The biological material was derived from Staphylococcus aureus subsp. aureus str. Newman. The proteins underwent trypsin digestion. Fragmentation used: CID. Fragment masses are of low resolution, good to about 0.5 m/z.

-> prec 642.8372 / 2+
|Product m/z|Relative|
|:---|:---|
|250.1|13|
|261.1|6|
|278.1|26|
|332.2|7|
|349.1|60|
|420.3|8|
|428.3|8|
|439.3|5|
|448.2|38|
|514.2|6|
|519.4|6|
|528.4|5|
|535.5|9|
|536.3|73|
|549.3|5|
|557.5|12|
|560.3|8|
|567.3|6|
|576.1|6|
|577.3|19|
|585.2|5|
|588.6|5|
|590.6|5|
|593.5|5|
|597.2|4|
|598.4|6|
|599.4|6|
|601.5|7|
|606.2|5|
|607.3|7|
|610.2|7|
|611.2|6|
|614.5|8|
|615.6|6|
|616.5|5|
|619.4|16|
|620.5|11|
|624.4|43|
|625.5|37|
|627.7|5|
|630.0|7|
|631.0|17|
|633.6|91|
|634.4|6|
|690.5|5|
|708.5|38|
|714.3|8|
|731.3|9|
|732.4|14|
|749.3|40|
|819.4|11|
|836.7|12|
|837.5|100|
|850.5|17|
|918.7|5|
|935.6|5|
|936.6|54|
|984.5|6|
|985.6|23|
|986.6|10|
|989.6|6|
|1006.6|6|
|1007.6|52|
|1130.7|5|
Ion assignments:
y4	439.3
y5 +P	536.3
y7 +AT	708.5
y8 +E	837.5
y9 +V	936.6
y10 +A	1007.6
b2 +NY	278.1
b3 +A	349.1
b4 +V	448.2
b5 +E	577.3
b7 +AT	749.3
b11	1130.7
y5-NH3	519.4
y6-H2O	619.4
y7-H2O	690.5
y8-H2O	819.4
y10-H2O	989.6
b2-NH3	261.1
b3-NH3	332.2
b5-NH3	560.3
b7-H2O	731.3
b7-NH3	732.4
a2	250.1
a4	420.3
a5	549.3
precursor-H2O++	633.6
ID: NYAVEATPGNLK(+8)
Match probability: 99%
Chemical formula: C50[13C]6H89N13[15N]2O19
Calculated monoisotopic mass: 1283.6601 Da
Precursor mass error: -0.2 ppm
Backbone bonds with an ion: 7 of 11
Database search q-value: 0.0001
From protein: Large ribosomal subunit protein bL9 (rplI, A6QD54)
Taxon: Staphylococcus aureus
Observed mass: 1283.660 Da
Order not shown by the fragments: N1-Y2, A6-T7, G9-L11